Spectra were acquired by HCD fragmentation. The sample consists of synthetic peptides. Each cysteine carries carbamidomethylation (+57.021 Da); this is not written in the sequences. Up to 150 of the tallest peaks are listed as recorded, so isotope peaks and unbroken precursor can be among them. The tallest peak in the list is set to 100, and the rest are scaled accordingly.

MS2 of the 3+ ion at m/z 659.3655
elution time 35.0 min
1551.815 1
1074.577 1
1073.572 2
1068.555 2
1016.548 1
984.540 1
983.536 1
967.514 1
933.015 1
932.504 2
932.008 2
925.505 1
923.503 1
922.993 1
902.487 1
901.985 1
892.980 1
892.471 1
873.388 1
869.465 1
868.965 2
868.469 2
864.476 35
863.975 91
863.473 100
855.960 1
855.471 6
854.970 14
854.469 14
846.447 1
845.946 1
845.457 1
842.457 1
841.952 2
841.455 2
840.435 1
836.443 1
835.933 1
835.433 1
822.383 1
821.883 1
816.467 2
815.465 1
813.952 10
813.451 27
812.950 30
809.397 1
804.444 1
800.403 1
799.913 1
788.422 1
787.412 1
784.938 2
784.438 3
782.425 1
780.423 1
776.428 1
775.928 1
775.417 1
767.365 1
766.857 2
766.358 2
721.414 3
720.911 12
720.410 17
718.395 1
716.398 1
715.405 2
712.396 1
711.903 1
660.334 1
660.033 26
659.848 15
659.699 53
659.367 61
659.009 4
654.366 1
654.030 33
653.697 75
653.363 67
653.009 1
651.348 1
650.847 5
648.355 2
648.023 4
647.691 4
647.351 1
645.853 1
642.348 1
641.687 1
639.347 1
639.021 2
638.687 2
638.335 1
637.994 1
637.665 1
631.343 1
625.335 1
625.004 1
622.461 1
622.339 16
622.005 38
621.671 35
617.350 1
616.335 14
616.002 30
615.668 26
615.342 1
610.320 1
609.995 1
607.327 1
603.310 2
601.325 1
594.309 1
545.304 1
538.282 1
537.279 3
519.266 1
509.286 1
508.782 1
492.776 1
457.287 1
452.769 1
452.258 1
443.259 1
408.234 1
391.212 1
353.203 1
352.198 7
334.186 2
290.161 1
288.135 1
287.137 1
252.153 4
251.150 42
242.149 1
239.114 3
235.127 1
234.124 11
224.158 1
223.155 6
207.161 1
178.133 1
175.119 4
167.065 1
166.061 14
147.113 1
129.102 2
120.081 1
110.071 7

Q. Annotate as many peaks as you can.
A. y16 2+ (863.473) | y16 2+ iso1 (863.975) | prec-H2O 3+ iso1 (653.697) | prec-H2O 3+ (653.363) | prec 3+ (659.367) | prec 3+ iso1 (659.699) | b2 (251.150) | y17 3+ iso1 (622.005) | y16 2+ iso2 (864.476) | y17 3+ (621.671) | prec-H2O 3+ iso2 (654.030) | y15 2+ (812.950) | y15 2+ iso1 (813.451) | prec 3+ iso2 (660.033) | y13 2+ (720.410) | y17 3+ iso2 (622.339) | y16-H2O 2+ iso1 (854.970) | y16-H2O 2+ (854.469) | y13 2+ iso1 (720.911) | y15 2+ iso2 (813.952) | b3 (352.198) | immonium H (110.071) | a2 (223.155) | y16-H2O 2+ iso2 (855.471) | b13-H2O 2+ (650.847) | b2 iso1 (252.153) | y1 (175.119) | y14 2+ (784.438) | b5 (537.279) | internal-HT (239.114) | y13 2+ iso2 (721.414) | y14 2+ iso1 (784.938) | y17 2+ (932.008) | y17 2+ iso1 (932.504) | y10 (1073.572) | b3-H2O (334.186) | y6 (715.405) | b5-H2O (519.266) | y13-NH3 2+ (711.903) | a5 (509.286) | b12 2+ (631.343) | y11 2+ (615.342) | y17-H2O 2+ iso1 (923.503) | b3 iso1 (353.203) | y10 iso1 (1074.577) | immonium F (120.081) | prec-H2O 3+ iso3 (654.366) | b5 iso1 (538.282) | y17-H2O 2+ (922.993) | y14-NH3 2+ (775.928) | y9 (1016.548) | a2 iso1 (224.158) | y2-NH3 (287.137) | b15 2+ (780.423) | y4 (545.304) | b14 2+ (716.398) | b13-H2O 2+ iso1 (651.348) | internal-LQ (242.149) | y14-NH3 2+ iso1 (776.428) | b8 2+ (452.258) | b4-H2O (391.212) | y9 2+ (508.782) | b8-H2O 2+ (443.259) | y7-NH3 (845.457)

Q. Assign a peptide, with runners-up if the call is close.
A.
1. IHTGQPLRGPGFGLQLER (99%)